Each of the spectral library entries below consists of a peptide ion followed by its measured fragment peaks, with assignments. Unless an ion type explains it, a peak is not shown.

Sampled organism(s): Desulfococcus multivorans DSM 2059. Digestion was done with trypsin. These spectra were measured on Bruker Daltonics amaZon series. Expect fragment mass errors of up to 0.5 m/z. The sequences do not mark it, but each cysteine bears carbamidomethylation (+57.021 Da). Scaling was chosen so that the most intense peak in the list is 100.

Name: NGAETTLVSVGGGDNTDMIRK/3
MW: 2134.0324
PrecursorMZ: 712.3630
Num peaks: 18
171.96 16 b2
226.01 6 b3-NH3
242.98 26 b3
372.11 10 b4
525.22 16 y9^2
553.71 36 y10^2
582.32 17 y11^2
675.24 28 y13^2
706.71 73 parent-H2O^3
724.81 7 y14^2
768.41 6 b8-H2O
781.38 27 y15^2
795.13 20 b17^2
831.84 30 y16^2
882.44 100 y17^2
947.08 86 y18^2
954.49 7 b10-H2O
982.59 13 y19^2
Confidence: almost certain